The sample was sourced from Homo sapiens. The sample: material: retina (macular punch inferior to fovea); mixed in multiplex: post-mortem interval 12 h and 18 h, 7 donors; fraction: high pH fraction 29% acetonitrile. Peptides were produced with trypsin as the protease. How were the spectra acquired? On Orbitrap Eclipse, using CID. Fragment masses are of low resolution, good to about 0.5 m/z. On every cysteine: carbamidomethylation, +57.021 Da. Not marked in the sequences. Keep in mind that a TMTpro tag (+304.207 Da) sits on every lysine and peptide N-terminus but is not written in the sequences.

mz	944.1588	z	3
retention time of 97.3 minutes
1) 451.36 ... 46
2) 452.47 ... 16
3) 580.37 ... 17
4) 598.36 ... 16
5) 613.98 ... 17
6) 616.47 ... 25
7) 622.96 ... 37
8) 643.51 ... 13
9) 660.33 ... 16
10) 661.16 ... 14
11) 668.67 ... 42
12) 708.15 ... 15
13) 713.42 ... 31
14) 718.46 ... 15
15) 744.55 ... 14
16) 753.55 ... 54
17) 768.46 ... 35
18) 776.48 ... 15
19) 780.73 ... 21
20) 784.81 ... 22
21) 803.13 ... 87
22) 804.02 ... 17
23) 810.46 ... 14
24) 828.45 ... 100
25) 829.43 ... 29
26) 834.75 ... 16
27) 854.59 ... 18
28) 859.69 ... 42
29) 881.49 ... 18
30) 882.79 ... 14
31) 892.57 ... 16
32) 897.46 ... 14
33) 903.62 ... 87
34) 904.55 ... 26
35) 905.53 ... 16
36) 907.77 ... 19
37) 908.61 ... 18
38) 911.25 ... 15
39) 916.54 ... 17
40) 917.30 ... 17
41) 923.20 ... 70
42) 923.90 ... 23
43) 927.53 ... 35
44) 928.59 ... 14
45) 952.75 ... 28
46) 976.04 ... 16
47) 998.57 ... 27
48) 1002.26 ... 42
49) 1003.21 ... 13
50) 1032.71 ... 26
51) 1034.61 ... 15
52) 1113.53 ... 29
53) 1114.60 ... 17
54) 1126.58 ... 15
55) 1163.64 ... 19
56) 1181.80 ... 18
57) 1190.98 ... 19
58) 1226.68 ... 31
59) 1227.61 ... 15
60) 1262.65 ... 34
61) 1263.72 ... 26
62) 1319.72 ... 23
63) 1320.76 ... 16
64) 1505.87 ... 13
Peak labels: 451.36 y1 +K | 598.36 y2 +M(+15.99) | 713.42 y3 +D | 828.45 y4 +D | 927.53 y5 +V | 998.57 y6 +A | 1113.53 y7 +D | 1226.68 y8 +L | 613.98 y8++ | 784.81 y11++ +GWV | 834.75 y12++ +V | 616.47 b3 +VLV | 776.48 b4 +C | 1163.64 b9 | 1262.65 b10 +V | 1319.72 b11 +G | 660.33 b11++ | 1505.87 b12 +W | 753.55 b12++ | 803.13 b13++ +V | 859.69 b14++ +L | 917.30 b15++ +D | 952.75 b16++ +A | 1002.26 b17++ +V | 580.37 y2-H2O | 810.46 y4-H2O | 622.96 b10-H2O++ | 744.55 b12-H2O++ | 1181.80 b20-H2O++ | 1034.61 a8 | 452.47 y1 M+1 | 829.43 y4 M+1 | 928.59 y5 M+1 | 1114.60 y7 M+1 | 1227.61 y8 M+1 | 1263.72 b10 M+1 | 1320.76 b11 M+1
Possible peptides:
* VLVCGGDGTVGWVLDAVDDM(+15.99)K	confident, 99%
Modified residues: oxidation on M20
Matched intensity: 62%
Bond coverage: 14 of 20
Source protein: Diacylglycerol kinase epsilon (DGKE, P52429)
Residues: 274-294
Taxon: Homo sapiens
Observed mass: 2829.455 Da
Stretches of unproven order: V1-V3, G5-T9